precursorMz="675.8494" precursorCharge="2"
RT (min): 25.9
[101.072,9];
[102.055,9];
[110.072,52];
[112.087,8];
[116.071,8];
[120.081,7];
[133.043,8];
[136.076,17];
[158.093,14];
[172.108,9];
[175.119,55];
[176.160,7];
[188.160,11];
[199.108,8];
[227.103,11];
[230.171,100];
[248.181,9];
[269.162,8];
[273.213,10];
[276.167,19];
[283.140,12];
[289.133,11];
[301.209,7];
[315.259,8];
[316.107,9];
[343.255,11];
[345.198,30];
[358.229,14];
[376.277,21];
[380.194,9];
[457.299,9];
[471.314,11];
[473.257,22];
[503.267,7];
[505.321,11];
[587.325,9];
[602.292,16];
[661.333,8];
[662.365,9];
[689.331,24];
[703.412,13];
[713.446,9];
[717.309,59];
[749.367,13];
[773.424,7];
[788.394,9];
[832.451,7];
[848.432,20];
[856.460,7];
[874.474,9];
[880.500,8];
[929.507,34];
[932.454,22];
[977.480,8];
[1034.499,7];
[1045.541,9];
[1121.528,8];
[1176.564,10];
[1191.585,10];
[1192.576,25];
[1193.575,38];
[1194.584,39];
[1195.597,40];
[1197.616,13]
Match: [TMT6plex]-SGEGEVSGLMR
Match probability: 0.99
Intensity explained: 31% | Backbone bonds with an ion: 8 of 10
Ions assigned: {"102.055": "imm(E)", "112.087": "imm(R-NH3)", "158.093": "y1-NH3", "175.119": "y1", "230.171": "tag ion", "289.133": "y2-NH3", "503.267": "b3", "661.333": "a5", "662.365": "y6", "689.331": "b5", "788.394": "b6", "848.432": "y8", "932.454": "b8", "977.480": "y9", "1034.499": "y10", "1045.541": "b9", "1176.564": "b10"}

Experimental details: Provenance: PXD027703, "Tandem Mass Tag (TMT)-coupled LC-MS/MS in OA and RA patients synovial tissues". The sample originates from Homo sapiens. The sample: run type: fraction series; material: synovial tissue; mixed groups: rheumatoid arthritis pools and osteoarthritis pools; extract: high pH reversed-phase peptide fraction. The protein sample was treated with trypsin for digestion. The mass spectrometer used was Q Exactive, with HCD as the fragmentation method.